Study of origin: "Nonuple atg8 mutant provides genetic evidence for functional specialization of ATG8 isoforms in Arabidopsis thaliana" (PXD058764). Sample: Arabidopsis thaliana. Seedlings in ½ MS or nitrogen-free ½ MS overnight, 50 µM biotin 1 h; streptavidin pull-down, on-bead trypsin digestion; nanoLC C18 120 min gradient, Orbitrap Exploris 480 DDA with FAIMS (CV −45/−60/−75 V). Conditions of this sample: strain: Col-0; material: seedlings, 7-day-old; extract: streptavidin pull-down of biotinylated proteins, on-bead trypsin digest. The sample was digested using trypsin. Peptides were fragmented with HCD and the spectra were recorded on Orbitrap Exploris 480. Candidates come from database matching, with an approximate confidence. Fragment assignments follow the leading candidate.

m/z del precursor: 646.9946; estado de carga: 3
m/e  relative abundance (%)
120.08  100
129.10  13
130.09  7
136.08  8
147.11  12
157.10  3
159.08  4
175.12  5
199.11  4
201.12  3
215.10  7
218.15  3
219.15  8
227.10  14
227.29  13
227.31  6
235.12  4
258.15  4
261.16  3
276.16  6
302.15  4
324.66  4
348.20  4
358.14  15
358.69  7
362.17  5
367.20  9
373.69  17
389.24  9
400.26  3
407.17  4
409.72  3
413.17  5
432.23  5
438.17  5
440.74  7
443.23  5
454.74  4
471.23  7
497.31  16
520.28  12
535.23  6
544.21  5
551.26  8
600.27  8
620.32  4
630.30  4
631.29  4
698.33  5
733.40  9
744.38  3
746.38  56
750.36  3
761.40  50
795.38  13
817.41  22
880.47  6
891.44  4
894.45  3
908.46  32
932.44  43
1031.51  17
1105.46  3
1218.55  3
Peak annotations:
| m/z | ion |
|---|---|
| 120.08 | imm. F |
| 129.10 | y1-18 |
| 130.09 | y1-17 |
| 147.11 | y1 |
| 199.11 | internal PE-28 |
| 215.10 | internal VD |
| 227.10 | internal PE |
| 235.12 | internal PH |
| 258.15 | y2-18 |
| 261.16 | internal LF |
| 276.16 | y2 |
| 324.66 | b6(2+) |
| 348.20 | b3 |
| 358.14 | internal PEM |
| 362.17 | internal FVD |
| 373.69 | y6(2+) |
| 389.24 | y3 |
| 407.17 | internal PHGD |
| 413.17 | internal DAPE |
| 438.17 | internal HGDQ |
| 454.74 | b8(2+) |
| 471.23 | internal PEMI |
| 520.28 | y4 |
| 535.23 | internal PHGDQ |
| 600.27 | internal PEMIE |
| 630.30 | b6-18 |
| 733.40 | a7 |
| 744.38 | b7-17 |
| 746.38 | y6 |
| 761.40 | b7 |
| 817.41 | y7 |
| 880.47 | a8 |
| 891.44 | b8-17 |
| 908.46 | b8 |
| 932.44 | y8 |
| 1031.51 | y9 |
Leading candidate: LPHGDQLFVDAPEMIEK
Chance of being right: 99%
Monoisotopic mass: 1937.9557 Da | Error: +3.2 ppm | Cleavages seen: 11 of 16 | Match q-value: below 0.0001 | From protein: Coatomer subunit beta-2 (At4g31490, Q9SV20) | Location: 161-177 | Species: Arabidopsis thaliana